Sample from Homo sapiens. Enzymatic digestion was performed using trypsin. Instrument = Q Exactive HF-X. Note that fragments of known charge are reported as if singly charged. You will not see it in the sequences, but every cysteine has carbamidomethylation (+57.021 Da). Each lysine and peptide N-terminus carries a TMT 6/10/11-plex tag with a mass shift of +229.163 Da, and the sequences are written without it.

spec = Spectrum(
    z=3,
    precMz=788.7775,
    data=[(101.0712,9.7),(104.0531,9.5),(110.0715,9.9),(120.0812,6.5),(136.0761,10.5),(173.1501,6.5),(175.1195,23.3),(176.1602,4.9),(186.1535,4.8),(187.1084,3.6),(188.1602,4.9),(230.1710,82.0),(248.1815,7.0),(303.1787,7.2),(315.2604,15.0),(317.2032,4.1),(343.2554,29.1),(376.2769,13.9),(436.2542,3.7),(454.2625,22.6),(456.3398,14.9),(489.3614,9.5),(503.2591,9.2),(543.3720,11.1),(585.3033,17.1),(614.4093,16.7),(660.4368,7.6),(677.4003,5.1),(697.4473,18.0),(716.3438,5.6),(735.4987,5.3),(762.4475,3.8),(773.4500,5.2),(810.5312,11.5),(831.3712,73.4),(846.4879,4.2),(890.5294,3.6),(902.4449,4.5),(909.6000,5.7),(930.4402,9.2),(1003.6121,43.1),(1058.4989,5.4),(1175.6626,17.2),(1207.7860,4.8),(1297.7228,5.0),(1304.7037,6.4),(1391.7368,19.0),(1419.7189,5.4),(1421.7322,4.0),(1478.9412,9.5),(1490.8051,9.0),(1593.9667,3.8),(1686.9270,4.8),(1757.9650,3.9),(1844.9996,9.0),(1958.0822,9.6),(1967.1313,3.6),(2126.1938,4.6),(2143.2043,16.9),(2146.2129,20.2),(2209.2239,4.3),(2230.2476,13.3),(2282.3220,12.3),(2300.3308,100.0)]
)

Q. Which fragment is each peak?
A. 175.1195 is y_1, 660.4368 is y_3, 890.5294 is y_5, 1003.6121 is y_6, 1175.6626 is y_8, 1304.7037 is y_9, 1391.7368 is y_10, 1490.8051 is y_11, 343.2554 is b_1, 456.3398 is b_2, 543.3720 is b_3, 614.4093 is b_4, 1686.9270 is y_13-CH4SO, 1757.9650 is y_14-CH4SO, 1844.9996 is y_15-CH4SO, 1958.0822 is y_16-CH4SO, 697.4473 is b_5-CH4SO, 810.5312 is b_6-CH4SO, 909.6000 is b_7-CH4SO, 1297.7228 is b_11-CH4SO, 315.2604 is a_1, 101.0712 is Q immonium, 104.0531 is M immonium, 230.1710 is intact tag

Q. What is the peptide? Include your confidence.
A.
  LLSAM[+15.9949]LVSEGDLTEQKR - 0.99

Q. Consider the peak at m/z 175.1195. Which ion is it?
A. m/z 175.1195 is y_1: the last residue (R), charge 1+.

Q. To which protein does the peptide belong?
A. Sister chromatid cohesion protein PDS5 homolog A (PDS5A, Q29RF7), residues 863 to 879.

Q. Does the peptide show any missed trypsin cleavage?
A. 1 found, after K16.

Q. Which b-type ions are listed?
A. b1, b2, b3 and b4.